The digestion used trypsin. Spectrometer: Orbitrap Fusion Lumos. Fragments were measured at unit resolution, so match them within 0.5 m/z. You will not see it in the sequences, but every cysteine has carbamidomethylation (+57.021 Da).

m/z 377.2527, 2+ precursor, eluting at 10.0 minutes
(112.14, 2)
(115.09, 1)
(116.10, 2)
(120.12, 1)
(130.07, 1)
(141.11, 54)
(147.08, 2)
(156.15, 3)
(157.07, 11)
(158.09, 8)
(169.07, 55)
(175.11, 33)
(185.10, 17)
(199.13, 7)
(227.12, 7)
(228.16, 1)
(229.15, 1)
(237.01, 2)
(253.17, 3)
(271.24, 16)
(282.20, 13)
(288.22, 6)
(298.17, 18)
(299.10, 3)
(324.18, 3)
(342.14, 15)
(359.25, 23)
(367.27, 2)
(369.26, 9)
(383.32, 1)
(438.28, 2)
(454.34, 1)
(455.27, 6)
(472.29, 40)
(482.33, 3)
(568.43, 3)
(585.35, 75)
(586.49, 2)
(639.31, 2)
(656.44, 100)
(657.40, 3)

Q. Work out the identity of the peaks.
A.
141.11,a2
157.07,y1-H2O
169.07,b2
175.11,y1
271.24,y2-NH3
282.20,b3
288.22,y2
342.14,y3-NH3 or y6^2
359.25,y3
455.27,y4-NH3
472.29,y4
568.43,y5-NH3
585.35,y5
586.49,y5 13C

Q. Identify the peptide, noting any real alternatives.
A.
  APLLALR, probability 99%

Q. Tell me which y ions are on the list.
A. y1, y2, y3, y4 and y5.

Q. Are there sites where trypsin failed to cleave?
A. None present.

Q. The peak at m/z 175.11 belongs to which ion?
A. The peak at m/z 175.11 is assigned to y1, which represents the last residue (R), charge 1+.